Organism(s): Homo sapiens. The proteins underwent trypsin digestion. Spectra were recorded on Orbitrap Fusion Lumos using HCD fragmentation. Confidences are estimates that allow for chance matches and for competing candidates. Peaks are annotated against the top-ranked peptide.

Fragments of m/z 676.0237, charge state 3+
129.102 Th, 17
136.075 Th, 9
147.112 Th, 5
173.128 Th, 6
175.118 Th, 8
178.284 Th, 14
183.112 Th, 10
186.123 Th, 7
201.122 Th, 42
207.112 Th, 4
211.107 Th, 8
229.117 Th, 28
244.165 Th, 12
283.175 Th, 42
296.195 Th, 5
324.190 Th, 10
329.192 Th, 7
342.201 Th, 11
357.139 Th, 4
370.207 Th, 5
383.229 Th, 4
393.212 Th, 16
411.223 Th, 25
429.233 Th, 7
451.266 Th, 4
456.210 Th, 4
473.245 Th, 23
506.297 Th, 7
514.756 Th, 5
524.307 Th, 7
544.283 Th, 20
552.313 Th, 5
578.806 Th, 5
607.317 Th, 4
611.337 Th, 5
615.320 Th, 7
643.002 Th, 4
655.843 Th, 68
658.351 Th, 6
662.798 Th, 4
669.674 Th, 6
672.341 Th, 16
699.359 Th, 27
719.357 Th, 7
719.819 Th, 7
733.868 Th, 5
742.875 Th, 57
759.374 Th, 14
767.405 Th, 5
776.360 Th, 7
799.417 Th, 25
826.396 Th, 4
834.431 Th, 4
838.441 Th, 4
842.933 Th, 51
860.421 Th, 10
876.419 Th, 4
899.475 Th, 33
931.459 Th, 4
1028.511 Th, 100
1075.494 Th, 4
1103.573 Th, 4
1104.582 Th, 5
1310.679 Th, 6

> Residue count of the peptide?
22 residues long.

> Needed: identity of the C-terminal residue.
Residue: arginine (R).

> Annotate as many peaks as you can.
175.12: y(1), 186.12: internal GK, 201.12: a(2), 211.11: b(2)-H2O, 229.12: b(2), 283.18: internal PGK, 324.19: b(3)-H2O, 329.19: y(3), 342.20: b(3), 370.21: internal SPGK, 411.22: b(4)-H2O, 429.23: b(4), 451.27: internal PGKPA, 473.25: y(5), 514.76: y(12)++, 524.31: b(5)-H2O, 544.28: y(6), 552.31: internal PGKPAT, 578.81: y(13)++, 607.32: y(14)++, 611.34: b(6)-H2O, 615.32: y(7), 655.84: y(15)++, 672.34: y(8), 699.36: y(16)++, 733.87: y(17)-H2O++, 742.88: y(17)++, 759.37: y(9), 799.42: y(18)++, 842.93: y(19)++, 860.42: y(10), 899.48: y(20)++, 931.46: y(11), 1028.51: y(12), 1310.68: y(15)

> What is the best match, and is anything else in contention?
EVLSLSSPGKPATSGAAGSPGR
P(correct): 99%

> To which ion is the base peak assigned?
m/z 1028.511 is due to y(12), that is, the last 12 residues (PATSGAAGSPGR), charge 1+.